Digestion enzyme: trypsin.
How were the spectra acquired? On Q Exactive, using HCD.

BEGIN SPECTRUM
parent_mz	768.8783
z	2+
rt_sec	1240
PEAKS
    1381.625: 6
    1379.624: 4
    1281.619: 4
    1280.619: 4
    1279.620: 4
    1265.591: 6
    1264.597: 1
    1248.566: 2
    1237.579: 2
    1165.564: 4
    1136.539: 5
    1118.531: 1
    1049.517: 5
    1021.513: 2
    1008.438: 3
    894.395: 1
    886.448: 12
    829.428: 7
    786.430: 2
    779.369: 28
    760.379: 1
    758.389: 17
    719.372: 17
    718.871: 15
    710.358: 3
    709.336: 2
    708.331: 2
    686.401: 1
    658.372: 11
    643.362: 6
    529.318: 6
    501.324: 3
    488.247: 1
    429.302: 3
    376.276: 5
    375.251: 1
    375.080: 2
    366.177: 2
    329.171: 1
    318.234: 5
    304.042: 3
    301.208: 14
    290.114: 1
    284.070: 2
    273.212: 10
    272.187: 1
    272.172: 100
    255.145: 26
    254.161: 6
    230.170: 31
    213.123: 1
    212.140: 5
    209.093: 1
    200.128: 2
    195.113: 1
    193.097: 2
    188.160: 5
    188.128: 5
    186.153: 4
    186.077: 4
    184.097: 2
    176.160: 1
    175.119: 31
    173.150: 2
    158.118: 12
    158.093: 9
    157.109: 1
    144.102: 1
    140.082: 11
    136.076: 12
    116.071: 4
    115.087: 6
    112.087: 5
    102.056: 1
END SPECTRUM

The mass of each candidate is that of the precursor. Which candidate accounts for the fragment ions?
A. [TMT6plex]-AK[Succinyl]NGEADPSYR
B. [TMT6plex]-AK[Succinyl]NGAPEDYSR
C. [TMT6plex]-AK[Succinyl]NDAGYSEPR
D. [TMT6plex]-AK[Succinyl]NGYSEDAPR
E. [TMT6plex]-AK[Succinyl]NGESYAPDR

C; [TMT6plex]-AK[Succinyl]NDAGYSEPR. Matched ions (b and y): 8 for A, 6 for B, 16 for C, 8 for D and 8 for E.

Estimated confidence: high, 90%
Fragment ions: y_1+ at 175.119 | y_2+ at 272.172 | y_4+ at 488.247 | y_6+ at 708.331 | y_7+ at 779.369 | y_8+ at 894.395 | y_9+ at 1008.438 | b_1+ at 301.208 | b_2+ at 529.318 | b_3+ at 643.362 | b_4+ at 758.389 | b_5+ at 829.428 | b_6+ at 886.448 | b_7+ at 1049.517 | b_8+ at 1136.539 | b_9+ at 1265.591 | y_1-H2O+ at 157.109 | y_1-NH3+ at 158.093 | y_2-H2O+ at 254.161 | y_2-NH3+ at 255.145 | b_8-H2O+ at 1118.531 | b_9-NH3+ at 1248.566 | a_1+ at 273.212 | a_2+ at 501.324 | a_7+ at 1021.513 | Imm-E at 102.056 | Imm-R-NH3 at 112.087 | Imm-Y at 136.076 | cleaved tag at 230.170